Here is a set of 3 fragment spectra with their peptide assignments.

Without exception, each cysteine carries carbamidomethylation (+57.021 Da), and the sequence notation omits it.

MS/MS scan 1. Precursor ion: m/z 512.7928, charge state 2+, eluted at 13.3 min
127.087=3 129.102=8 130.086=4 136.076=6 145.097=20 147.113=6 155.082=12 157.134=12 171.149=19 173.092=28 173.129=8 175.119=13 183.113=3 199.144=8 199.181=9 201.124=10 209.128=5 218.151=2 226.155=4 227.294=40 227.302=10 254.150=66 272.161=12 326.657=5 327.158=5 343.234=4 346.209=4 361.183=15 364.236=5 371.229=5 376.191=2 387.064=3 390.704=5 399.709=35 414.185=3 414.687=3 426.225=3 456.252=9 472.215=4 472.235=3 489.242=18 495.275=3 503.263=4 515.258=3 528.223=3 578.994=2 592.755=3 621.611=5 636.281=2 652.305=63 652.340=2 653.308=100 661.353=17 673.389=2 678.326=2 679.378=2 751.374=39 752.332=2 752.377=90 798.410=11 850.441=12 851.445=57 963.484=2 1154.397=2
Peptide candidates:
1) LLHSLDQAK [highly likely, 90%]
Modified residues: none | Intensity explained: 15% | Protein's organism: Homo sapiens | Residues whose order the peaks leave open: S4-D6
Interpreted peaks:
y1-H2O: 129.102
y1-NH3: 130.086
y1: 147.113
a2: 199.181
y2-NH3: 201.124
y2: 218.151
y3: 346.209
b3: 364.236
y7-H2O++: 390.704
y7++: 399.709
y8++: 456.252
y6: 661.353
b6: 679.378
y7: 798.410
Probably co-isolated: ATVVYQGER, 2+, precursor 511.77. Ions: b2 173.092, y1 175.119, b3 272.161, y3 361.183, b4 371.229, y4 489.242, y5 652.305, y6 751.374, y7 850.441

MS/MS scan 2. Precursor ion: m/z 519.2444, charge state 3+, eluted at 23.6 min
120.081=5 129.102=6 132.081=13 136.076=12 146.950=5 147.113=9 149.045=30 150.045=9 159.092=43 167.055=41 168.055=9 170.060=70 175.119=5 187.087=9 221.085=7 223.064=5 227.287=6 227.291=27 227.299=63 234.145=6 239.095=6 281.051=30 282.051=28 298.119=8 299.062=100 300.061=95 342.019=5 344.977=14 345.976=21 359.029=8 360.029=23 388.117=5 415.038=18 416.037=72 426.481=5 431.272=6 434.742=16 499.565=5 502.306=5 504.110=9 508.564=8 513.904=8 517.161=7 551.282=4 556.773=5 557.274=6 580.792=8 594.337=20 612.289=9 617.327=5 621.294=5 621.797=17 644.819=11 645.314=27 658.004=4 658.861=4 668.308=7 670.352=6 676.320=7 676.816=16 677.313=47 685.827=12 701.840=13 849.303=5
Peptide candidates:
1) WQEEM[Oxidation]ELYRQK [highly likely, 90%]
Modified residues: oxidation on M5 | Intensity explained: 14% | Protein's organism: Homo sapiens | Residues whose order the peaks leave open: W1-Q2, E4-E6, R9-Q10
Interpreted peaks:
y1-H2O: 129.102
imm. Y: 136.076
y1: 147.113
imm. W: 159.092
b2-NH3: 298.119
y3: 431.272
y8++: 556.773
y8++ 13C: 557.274
y4: 594.337
y9-H2O++: 612.289
y9++: 621.294
y10-H2O++: 676.320
y10-NH3++: 676.816
b6: 849.303

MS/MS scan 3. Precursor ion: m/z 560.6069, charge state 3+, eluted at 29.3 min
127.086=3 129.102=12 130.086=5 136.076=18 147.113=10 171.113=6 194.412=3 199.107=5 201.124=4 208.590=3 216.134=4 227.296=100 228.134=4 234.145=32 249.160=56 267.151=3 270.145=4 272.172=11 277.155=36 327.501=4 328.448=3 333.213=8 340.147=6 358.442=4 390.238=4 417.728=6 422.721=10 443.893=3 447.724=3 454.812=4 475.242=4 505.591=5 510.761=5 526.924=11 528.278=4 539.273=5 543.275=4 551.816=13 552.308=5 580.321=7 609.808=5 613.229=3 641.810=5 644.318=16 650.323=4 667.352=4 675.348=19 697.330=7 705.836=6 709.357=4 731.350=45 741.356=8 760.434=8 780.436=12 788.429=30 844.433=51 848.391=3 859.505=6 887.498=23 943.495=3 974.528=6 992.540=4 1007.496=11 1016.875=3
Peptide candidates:
1) TPAQFDADELRAAM[Oxidation]K [almost certain, 99%]
Modified residues: oxidation on M14 | Intensity explained: 15% | Protein's organism: Homo sapiens | Residues whose order the peaks leave open: F5-D6, E9-M14
Interpreted peaks:
y1-H2O: 129.102
y1-NH3: 130.086
y1: 147.113
a2: 171.113
b2: 199.107
b3: 270.145
y7++: 417.728
y8++: 475.242
y9++: 510.761
y14+++: 526.924
prec-CH4SO+++: 539.273
y11-CH4SO++: 609.808
y11++: 641.810
y12-NH3++: 697.330
y12++: 705.836
y13-CH4SO++: 709.357
y13++: 741.356

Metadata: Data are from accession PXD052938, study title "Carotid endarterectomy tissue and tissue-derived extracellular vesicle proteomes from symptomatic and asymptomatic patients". In terms of species, the sample is from Homo sapiens. The enzyme used for digestion was trypsin. Spectra from Orbitrap Exploris 480, fragmentation method HCD.